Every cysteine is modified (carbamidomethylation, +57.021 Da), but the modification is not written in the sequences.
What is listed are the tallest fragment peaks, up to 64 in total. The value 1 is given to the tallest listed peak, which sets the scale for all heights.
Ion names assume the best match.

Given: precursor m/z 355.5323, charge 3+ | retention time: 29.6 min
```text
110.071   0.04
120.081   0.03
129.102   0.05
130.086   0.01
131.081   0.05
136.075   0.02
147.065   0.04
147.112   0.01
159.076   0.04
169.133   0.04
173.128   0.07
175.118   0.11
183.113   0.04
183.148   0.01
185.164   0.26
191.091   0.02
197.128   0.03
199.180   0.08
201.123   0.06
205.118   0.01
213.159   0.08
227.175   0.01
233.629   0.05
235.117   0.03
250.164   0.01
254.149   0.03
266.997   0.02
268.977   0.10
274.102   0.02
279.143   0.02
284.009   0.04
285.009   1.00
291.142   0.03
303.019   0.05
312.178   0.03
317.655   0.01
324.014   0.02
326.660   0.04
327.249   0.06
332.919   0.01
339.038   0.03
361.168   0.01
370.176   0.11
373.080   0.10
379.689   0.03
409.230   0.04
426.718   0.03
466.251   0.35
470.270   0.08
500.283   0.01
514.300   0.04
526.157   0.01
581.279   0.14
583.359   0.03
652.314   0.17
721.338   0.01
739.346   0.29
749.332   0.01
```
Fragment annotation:
110.071 → Imm-H
131.081 → internal SA-CO
159.076 → internal SA
173.128 → internal LS-CO
175.118 → y1
183.113 → internal LS-H2O
185.164 → a2
199.180 → internal LL-CO
201.123 → internal LS
205.118 → y3^2+
213.159 → b2
227.175 → internal LL
233.629 → y4^2+
235.117 → internal PH
274.102 → internal SAD
291.142 → y5^2+
312.178 → y2
317.655 → y6-H2O^2+
326.660 → y6^2+
361.168 → y7-H2O^2+
370.176 → y7^2+
409.230 → y3
426.718 → y8^2+
466.251 → y4
581.279 → y5
652.314 → y6
721.338 → y7-H2O
739.346 → y7
Sequence: VLLSADGPHR
Confidence: very strong
Runners-up: n/a
Cleavages seen: 8 of 9 | Source protein: Ethanolamine-phosphate phospho-lyase (ETNPPL, Q8TBG4) | Protein positions: 397-406 | Measured neutral mass: 1063.575 Da

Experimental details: Organism(s): Homo sapiens. For digestion, trypsin was used. Acquired with HCD fragmentation.